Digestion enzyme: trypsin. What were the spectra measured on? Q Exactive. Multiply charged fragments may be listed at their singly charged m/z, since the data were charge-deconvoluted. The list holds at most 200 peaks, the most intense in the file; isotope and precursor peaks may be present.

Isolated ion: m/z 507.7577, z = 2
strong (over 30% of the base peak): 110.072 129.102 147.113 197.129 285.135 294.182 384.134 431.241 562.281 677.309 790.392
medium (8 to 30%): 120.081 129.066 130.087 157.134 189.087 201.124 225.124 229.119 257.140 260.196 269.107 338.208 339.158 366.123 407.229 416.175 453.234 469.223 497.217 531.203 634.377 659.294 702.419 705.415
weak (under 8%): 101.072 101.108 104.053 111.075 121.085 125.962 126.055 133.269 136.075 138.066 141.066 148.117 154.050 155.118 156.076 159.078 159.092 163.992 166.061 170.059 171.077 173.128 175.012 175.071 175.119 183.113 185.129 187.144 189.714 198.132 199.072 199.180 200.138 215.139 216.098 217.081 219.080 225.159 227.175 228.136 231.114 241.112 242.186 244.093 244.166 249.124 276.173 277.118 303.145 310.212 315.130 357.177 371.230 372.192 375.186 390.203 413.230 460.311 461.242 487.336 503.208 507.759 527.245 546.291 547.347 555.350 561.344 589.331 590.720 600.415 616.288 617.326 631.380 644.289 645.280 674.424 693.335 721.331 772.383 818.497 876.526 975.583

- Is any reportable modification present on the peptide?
  Yes, this peptide has cyclisation to pyroglutamate on the N-terminus.

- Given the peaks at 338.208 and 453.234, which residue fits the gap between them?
  The match is aspartate (D): gap 115.026, residue mass 115.027.

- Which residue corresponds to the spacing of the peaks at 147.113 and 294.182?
  Spacing 147.069 -> phenylalanine (F), residue mass 147.068.

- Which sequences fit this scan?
  - [Gln->pyro-Glu]-QLLDMHFK (prob. 99%)

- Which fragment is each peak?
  {"101.072": "imm. Q", "101.108": "imm. K", "104.053": "imm. M", "110.072": "imm. H", "111.075": "imm. H iso1", "120.081": "imm. F", "121.085": "imm. F iso1", "129.102": "y1-H2O+", "130.087": "y1-NH3+", "147.113": "y1+", "148.117": "y1+ iso1", "197.129": "a2+", "198.132": "a2+ iso1", "199.180": "internal LL-CO", "201.124": "internal LD-CO", "225.124": "b2+", "227.175": "internal LL", "229.119": "internal LD", "241.112": "internal MH-CO", "257.140": "internal HF-CO", "269.107": "internal MH", "276.173": "y2-H2O+", "285.135": "internal HF", "294.182": "y2+", "310.212": "a3+", "338.208": "b3+", "339.158": "y5++", "384.134": "internal DMH", "413.230": "y3-H2O+", "416.175": "internal MHF", "431.241": "y3+", "453.234": "b4+", "497.217": "internal LDMH", "507.759": "precursor++", "531.203": "internal DMHF", "562.281": "y4+", "659.294": "y5-H2O+", "677.309": "y5+", "693.335": "a6+", "721.331": "b6+", "772.383": "y6-H2O+", "790.392": "y6+"}